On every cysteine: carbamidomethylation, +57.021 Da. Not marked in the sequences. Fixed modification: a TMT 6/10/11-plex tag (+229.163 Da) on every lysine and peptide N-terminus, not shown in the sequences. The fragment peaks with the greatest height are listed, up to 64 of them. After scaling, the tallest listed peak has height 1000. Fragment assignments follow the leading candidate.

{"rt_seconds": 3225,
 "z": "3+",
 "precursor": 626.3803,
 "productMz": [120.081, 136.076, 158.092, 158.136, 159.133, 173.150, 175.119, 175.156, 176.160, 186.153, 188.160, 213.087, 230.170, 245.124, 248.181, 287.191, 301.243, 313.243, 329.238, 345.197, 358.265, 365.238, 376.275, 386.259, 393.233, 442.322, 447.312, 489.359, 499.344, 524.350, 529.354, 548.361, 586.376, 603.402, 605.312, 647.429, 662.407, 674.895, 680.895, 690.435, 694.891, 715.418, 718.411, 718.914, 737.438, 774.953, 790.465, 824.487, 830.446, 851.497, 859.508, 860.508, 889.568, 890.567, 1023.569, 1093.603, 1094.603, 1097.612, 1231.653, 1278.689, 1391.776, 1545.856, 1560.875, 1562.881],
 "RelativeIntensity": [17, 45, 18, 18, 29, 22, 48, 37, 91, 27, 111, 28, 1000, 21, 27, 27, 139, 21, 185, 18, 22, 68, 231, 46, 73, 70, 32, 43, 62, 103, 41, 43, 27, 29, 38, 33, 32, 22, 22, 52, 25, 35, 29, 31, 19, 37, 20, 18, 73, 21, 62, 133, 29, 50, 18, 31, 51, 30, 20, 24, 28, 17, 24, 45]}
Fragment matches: {"y1": 376.275, "y2": 489.359, "y3": 603.402, "y4": 690.435, "y5 2+": 524.350, "y8 2+": 674.895, "y9 2+": 718.411, "y10 2+": 774.953, "b1": 329.238, "b2": 442.322, "b3": 529.354, "b4": 586.376, "b5": 715.418, "b6": 830.446, "b9 2+": 694.891, "y1-H2O": 358.265, "a1": 301.243, "cleaved tag": 230.170, "y9 2+ iso1": 718.914}
Leading candidate: VLSGEDKSNIK
Estimated probability: 0.99
Modifications: only the fixed ones | Molecular formula: C74[13C]12H148N17[15N]3O25 | Precursor error: -2.5 ppm | Intensity explained: 57% | Bonds covered: 10 of 10 | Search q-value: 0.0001 | Residues the ladder does not order: none

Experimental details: Sample organism: Mus musculus. The sample: material: liver. Cleavage enzyme: trypsin. The instrument in this experiment was Q Exactive HF.